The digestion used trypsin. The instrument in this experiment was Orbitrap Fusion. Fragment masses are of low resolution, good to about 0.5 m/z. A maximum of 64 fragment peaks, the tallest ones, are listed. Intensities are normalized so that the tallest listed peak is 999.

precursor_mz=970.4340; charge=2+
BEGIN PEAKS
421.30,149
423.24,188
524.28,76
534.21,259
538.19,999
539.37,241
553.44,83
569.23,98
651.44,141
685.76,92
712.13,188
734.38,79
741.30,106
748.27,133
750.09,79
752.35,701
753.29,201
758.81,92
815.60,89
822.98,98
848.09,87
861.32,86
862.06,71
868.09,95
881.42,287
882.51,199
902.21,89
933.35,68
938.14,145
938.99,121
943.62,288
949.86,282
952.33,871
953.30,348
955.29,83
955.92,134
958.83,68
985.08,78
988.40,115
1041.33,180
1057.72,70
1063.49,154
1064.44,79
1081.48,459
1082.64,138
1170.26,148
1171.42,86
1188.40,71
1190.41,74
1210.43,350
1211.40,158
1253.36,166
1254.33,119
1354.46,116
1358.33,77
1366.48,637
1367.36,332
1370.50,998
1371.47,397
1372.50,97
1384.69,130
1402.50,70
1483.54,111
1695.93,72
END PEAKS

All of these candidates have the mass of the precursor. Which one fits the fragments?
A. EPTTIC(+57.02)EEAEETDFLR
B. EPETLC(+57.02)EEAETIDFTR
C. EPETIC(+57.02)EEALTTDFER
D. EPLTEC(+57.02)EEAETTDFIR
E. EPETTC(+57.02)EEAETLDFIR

B.

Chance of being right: 99%
Annotation:
y3: 423.24
y4: 538.19
y4 13C: 539.37
y5: 651.44
y11++: 685.76
y6-H2O: 734.38
y6: 752.35
y6 13C: 753.29
y7: 881.42
y7 13C: 882.51
y8: 952.33
y8 13C: 953.30
b8: 988.40
b9-H2O: 1041.33
y9-H2O: 1063.49
y9: 1081.48
y9 13C: 1082.64
b10: 1188.40
y10: 1210.43
y10 13C: 1211.40
y11: 1370.50
y11 13C: 1371.47
b12: 1402.50
y12: 1483.54